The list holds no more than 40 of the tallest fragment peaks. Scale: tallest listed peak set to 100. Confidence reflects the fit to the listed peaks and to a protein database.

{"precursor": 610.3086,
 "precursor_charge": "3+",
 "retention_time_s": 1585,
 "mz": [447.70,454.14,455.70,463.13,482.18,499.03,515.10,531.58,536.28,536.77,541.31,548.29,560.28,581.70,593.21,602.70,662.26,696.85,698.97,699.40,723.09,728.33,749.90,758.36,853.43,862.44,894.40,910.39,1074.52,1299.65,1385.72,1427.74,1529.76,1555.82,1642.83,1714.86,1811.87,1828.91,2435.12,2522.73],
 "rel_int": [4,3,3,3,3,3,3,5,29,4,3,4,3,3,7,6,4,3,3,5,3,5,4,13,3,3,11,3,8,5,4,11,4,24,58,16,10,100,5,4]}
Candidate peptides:
  DASGAKLDYRRYAETL, probability 90%
Chemical formula: C79H125N23O27 | Share of listed intensity explained: 64% | Bonds covered: 6 of 15 | Taxon: Homo sapiens | Measured neutral mass: 1827.904 Da | Order taken from the database: D1-A2, L7-D8, Y9-L16
Peak annotations: 536.28 -> y8++ | 1299.65 -> y10+ | 1427.74 -> y11+ | 749.90 -> y12++ | 1555.82 -> y13+ | 1642.83 -> y14+ | 548.29 -> y14+++ | 758.36 -> b8+ | 1828.91 -> precursor+ | 536.77 -> y8++ 13C

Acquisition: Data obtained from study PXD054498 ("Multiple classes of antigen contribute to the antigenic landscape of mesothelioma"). organism=Homo sapiens. Digestion: none; peptides measured without protease treatment. Data were collected on Bruker Daltonics timsTOF series.